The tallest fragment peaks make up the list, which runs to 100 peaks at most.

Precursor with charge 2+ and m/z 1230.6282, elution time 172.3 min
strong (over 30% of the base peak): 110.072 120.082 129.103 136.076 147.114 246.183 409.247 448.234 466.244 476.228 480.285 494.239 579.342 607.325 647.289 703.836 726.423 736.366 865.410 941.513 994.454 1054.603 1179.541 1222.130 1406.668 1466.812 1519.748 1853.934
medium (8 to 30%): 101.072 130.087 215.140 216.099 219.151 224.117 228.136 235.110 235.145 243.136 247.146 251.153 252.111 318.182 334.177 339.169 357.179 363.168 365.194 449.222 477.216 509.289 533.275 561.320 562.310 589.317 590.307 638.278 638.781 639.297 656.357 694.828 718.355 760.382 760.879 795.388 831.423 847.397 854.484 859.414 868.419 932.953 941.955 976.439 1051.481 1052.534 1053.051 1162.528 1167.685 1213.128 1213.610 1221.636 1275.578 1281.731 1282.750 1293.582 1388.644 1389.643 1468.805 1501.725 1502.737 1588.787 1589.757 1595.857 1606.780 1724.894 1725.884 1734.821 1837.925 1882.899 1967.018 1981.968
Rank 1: ELNHLEEEGQNLLSQFVAYVK (prob. 0.99)
Monoisotopic mass: 2459.2333 Da; Mass error: +3.5 ppm; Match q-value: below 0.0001; Residues the ladder does not order: E1-L2, F16-V17
Annotation:
* 101.072 = Q immonium
* 110.072 = H immonium
* 120.082 = F immonium
* 129.103 = y1-H2O
* 130.087 = y1-NH3
* 136.076 = Y immonium
* 147.114 = y1
* 215.140 = a2
* 216.099 = internal SQ
* 219.151 = internal FV-CO
* 224.117 = internal NH-CO
* 228.136 = internal LN
* 235.110 = internal AY
* 243.136 = b2
* 246.183 = y2
* 247.146 = internal FV
* 251.153 = internal HL
* 252.111 = internal NH
* 318.182 = internal FVA
* 334.177 = internal VAY
* 339.169 = b3-H2O
* 357.179 = b3
* 363.168 = internal SQF
* 365.194 = internal LNH
* 409.247 = y3
* 466.244 = a4
* 476.228 = b4-H2O
* 477.216 = b4-NH3
* 480.285 = y4
* 494.239 = b4
* 589.317 = b5-H2O
* 607.325 = b5
* 638.781 = b11-NH3 2+
* 647.289 = b11 2+
* 694.828 = b12-H2O 2+
* 703.836 = b12 2+
* 718.355 = b6-H2O
* 726.423 = y6
* 736.366 = b6
* 760.382 = b13 2+
* 760.879 = b13 2+ isotope
* 795.388 = b14-NH3 2+
* 847.397 = b7-H2O
* 854.484 = y7
* 859.414 = b15-NH3 2+
* 865.410 = b7
* 932.953 = b16-NH3 2+
* 941.513 = y8
* 976.439 = b8-H2O
* 994.454 = b8
* 1051.481 = b9
* 1052.534 = y18 2+
* 1054.603 = y9
* 1167.685 = y10
* 1179.541 = b10
* 1221.636 = p-H2O 2+
* 1222.130 = p-NH3 2+
* 1275.578 = b11-H2O
* 1281.731 = y11
* 1293.582 = b11
* 1388.644 = b12-H2O
* 1389.643 = b12-NH3
* 1406.668 = b12
* 1466.812 = y13
* 1501.725 = b13-H2O
* 1502.737 = b13-NH3
* 1519.748 = b13
* 1588.787 = b14-H2O
* 1589.757 = b14-NH3
* 1595.857 = y14
* 1606.780 = b14
* 1724.894 = y15
* 1725.884 = y15 isotope
* 1853.934 = y16
* 1967.018 = y17

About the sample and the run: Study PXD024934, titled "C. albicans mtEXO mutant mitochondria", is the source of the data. Sample species: Candida albicans. Conditions of this sample: material: isolated mitochondria; extract: FASP trypsin digest. The proteins underwent trypsin digestion. Run on LTQ Orbitrap Elite, fragmented with HCD.